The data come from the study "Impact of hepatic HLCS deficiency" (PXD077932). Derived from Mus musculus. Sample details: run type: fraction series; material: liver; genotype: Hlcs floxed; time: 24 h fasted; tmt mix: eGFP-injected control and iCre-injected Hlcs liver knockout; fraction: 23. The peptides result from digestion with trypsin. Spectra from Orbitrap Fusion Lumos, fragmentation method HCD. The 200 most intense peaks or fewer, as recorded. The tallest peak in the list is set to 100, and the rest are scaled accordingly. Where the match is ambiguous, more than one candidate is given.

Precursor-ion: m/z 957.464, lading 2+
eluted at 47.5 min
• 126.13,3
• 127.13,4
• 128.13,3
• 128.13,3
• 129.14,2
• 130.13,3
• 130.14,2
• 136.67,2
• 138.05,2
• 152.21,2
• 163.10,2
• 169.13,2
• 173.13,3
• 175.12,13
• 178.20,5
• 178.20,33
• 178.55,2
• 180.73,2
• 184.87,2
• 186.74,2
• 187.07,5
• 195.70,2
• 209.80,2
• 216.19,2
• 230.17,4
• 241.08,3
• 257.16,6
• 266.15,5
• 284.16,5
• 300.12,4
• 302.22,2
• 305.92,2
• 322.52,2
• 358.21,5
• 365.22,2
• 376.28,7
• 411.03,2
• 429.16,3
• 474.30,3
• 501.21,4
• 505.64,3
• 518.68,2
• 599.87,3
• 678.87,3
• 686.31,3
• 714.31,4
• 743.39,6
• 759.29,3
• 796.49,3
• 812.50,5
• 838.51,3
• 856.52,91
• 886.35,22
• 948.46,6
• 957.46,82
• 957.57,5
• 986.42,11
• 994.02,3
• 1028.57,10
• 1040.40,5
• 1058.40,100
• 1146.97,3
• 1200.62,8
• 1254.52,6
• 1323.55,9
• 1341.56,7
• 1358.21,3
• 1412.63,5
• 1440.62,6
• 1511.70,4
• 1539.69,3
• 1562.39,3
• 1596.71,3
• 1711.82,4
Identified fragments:
126.13  reporter
127.13  reporter
128.13  reporter
128.13  reporter
129.14  reporter
130.13  reporter
130.14  reporter
175.12  y1
187.07  int GE
257.16  y2-NH3
266.15  int PVS-H2O
284.16  int PVS
300.12  b3
358.21  y3-NH3
429.16  b4
474.30  y4
678.87  y13^2+
686.31  a6
714.31  b6
743.39  y14^2+
838.51  y8-H2O
856.52  y8
886.35  b8
948.46  precursor-H2O^2+
957.46  precursor^2+
1028.57  y10
1040.40  b10-H2O
1058.40  b10
1200.62  y12
1254.52  b12
1323.55  b13-H2O
1341.56  b13
1412.63  a14
1440.62  b14
1511.70  a15
1539.69  b15
Peptide call: [Acetyl]-AGEEERGDGDPVSVVTVR
Confidence in the match: 99%
PTMs: acetylation on the N-terminus | Formula: C78H128N24O32 | Bonds covered: 11 of 17 | Source protein: FH1/FH2 domain-containing protein 1 (Fhod1, Q6P9Q4) | Protein positions: 2-19 | Observed mass: 1912.913 Da